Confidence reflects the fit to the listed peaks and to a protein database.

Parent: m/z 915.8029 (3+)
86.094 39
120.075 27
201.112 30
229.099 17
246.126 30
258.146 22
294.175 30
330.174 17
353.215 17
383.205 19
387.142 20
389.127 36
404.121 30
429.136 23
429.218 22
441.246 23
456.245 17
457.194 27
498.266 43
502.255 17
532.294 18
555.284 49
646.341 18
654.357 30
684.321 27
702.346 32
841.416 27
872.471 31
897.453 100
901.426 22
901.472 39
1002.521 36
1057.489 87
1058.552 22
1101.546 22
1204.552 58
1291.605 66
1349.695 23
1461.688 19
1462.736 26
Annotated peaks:
441.25 → y3
498.27 → y4
555.28 → y5
654.36 → y6
897.45 → y9
1057.49 → y10
1204.55 → y11
1461.69 → y14
684.32 → b6-18
258.15 → internal-SLG
389.13 → internal-PMC[+57.0215]
404.12 → internal-C[+57.0215]GAD
429.22 → internal-SIPM
86.09 → L/I immonium
Leading candidate: ISIPMC[+57.0215]LSLGLVGLSFC[+57.0215]GADVGGFFK (90%)
PTMs: carbamidomethylation on C6 and carbamidomethylation on C17
Intensity explained: 46%
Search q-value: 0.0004
Order taken from the database: I1-V12, G13-S15, G18-D20, F24-K26

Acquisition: The sample was taken from Homo sapiens. Tryptic peptides from 4 µg cell lysate, injected onto 2 m monolithic silica C18 capillary column (100 µm i.d.), 8 h gradient at 500 nL/min, TripleTOF 5600. Experimental condition: material: induced pluripotent stem cells; strain: 32R1-P32. The peptides come from proteins digested with trypsin. Source instrument: TripleTOF 5600.